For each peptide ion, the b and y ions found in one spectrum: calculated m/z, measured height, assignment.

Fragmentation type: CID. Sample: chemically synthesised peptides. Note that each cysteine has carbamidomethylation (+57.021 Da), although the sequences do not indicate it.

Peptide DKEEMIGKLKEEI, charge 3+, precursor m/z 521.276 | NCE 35
187.090 6 b3 2+
244.129 12 b2
261.145 3 y2
316.187 3 y5 2+
317.131 1 b5 2+
373.172 13 b3
380.234 6 y6 2+
390.187 13 y3
402.184 7 b7 2+
408.745 28 y7 2+
465.287 58 y8 2+
466.231 12 b8 2+
522.773 1 b9 2+
530.807 6 y9 2+
586.821 25 b10 2+
595.328 34 y10 2+
631.366 33 y5
633.255 40 b5
651.342 70 b11 2+
659.850 100 y11 2+
715.863 93 b12 2+
723.897 13 y12 2+
746.339 15 b6
759.461 5 y6
803.360 2 b7
816.483 20 y7
929.567 7 y8
931.455 2 b8
1044.539 1 b9
1060.607 1 y9
1189.650 1 y10
1301.677 1 b11

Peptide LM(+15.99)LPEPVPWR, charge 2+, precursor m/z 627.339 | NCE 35
175.119 1 y1
261.127 27 b2
327.690 1 y5 2+
361.198 1 y2
374.211 39 b3
392.211 1 y6 2+
440.737 3 y7 2+
458.251 45 y3
471.264 1 b4
497.279 19 y8 2+
557.319 1 y4
570.797 2 y9 2+
600.306 10 b5
654.372 17 y5
697.359 1 b6
783.415 2 y6
796.427 35 b7
880.468 100 y7
893.480 1 b8
993.552 29 y8
1079.559 2 b9
1140.587 1 y9

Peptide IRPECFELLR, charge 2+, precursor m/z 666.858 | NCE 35
270.192 16 b2
288.203 2 y2
339.203 1 y5 2+
367.245 1 b3
401.287 17 y3
402.197 4 b6 2+
419.218 1 y6 2+
466.718 3 b7 2+
496.288 12 b4
523.260 8 b8 2+
530.330 3 y4
532.266 23 y8 2+
579.802 2 b9 2+
610.316 6 y9 2+
656.318 2 b5
677.398 5 y5
803.387 4 b6
837.429 28 y6
932.429 30 b7
966.471 5 y7
1045.514 17 b8
1063.524 100 y8
1158.598 20 b9
1219.625 1 y9

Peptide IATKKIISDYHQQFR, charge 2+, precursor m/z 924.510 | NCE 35
286.176 1 b3
322.187 3 y2
414.271 4 b4
428.287 1 b8 2+
450.246 7 y3
540.747 1 y8 2+
542.366 15 b5
567.332 1 b10 2+
578.305 19 y4
597.289 3 y9 2+
635.861 1 b11 2+
653.831 2 y10 2+
655.450 33 b6
699.891 1 b12 2+
715.363 25 y5
717.878 21 y11 2+
763.920 1 b13 2+
768.534 41 b7
781.926 20 y12 2+
832.449 29 y13 2+
837.454 5 b14 2+
855.566 12 b8
867.968 8 y14 2+
878.427 90 y6
970.593 40 b9
993.454 29 y7
1080.486 94 y8
1133.656 13 b10
1193.570 100 y9
1270.715 15 b11
1306.654 81 y10
1398.774 7 b12
1434.749 33 y11
1526.833 4 b13
1562.844 1 y12
1663.891 1 y13
1673.901 6 b14
1734.929 1 y14

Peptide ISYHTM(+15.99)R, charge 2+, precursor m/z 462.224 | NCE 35
175.119 12 y1
201.123 9 b2
251.126 2 b4 2+
280.634 24 y4 2+
322.154 6 y2
362.166 100 y5 2+
375.168 7 b6 2+
405.682 87 y6 2+
423.202 40 y3
501.246 12 b4
560.261 33 y4
602.293 4 b5
723.324 31 y5
749.329 6 b6
810.356 15 y6

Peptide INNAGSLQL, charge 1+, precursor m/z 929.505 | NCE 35
342.177 1 b3
373.245 5 y3
413.214 14 b4
460.277 6 y4
470.236 10 b5
517.298 16 y5
557.268 19 b6
588.335 34 y6
670.352 59 b7
702.378 60 y7
798.410 100 b8
816.421 22 y8

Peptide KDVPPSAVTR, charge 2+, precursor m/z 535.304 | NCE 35
175.119 1 y1
244.129 12 b2
269.155 1 b5 2+
276.167 1 y2
315.682 2 y6 2+
343.198 31 b3
348.190 1 b7 2+
364.208 18 y7 2+
375.235 1 y3
397.724 1 b8 2+
413.743 2 y8 2+
440.250 3 b4
446.272 1 y4
448.248 1 b9 2+
471.256 1 y9 2+
533.304 1 y5
624.335 1 b6
630.357 13 y6
695.372 1 b7
727.410 100 y7
794.441 1 b8
826.478 22 y8
895.488 2 b9
941.505 34 y9

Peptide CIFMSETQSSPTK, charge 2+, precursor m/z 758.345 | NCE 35
248.160 1 y2
274.122 21 b2
324.172 1 y6 2+
345.213 19 y3
374.695 1 y7 2+
421.190 40 b3
432.245 22 y4
439.217 2 y8 2+
482.733 1 y9 2+
519.277 19 y5
548.253 1 y10 2+
552.231 12 b4
621.787 8 y11 2+
639.263 7 b5
647.336 11 y6
678.329 1 y12 2+
748.384 20 y7
768.305 2 b6
869.353 5 b7
877.426 25 y8
964.458 83 y9
997.412 10 b8
1084.444 19 b9
1095.499 51 y10
1171.476 12 b10
1242.567 100 y11
1268.529 1 b11
1355.651 1 y12
1369.576 3 b12

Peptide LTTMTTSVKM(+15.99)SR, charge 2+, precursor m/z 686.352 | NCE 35
215.139 5 b2
262.151 10 y2
316.187 8 b3
362.195 3 y6 2+
409.186 19 y3
412.718 9 y7 2+
447.227 5 b4
463.242 11 y8 2+
482.263 4 b9 2+
528.762 29 y9 2+
537.281 39 y4
548.275 14 b5
579.286 100 y10 2+
599.296 7 b11 2+
629.810 25 y11 2+
636.350 38 y5
723.382 45 y6
736.355 3 b7
824.429 85 y7
835.423 3 b8
925.477 59 y8
963.518 2 b9
1056.518 15 y9
1110.553 7 b10
1157.565 17 y10
1197.585 7 b11
1258.613 1 y11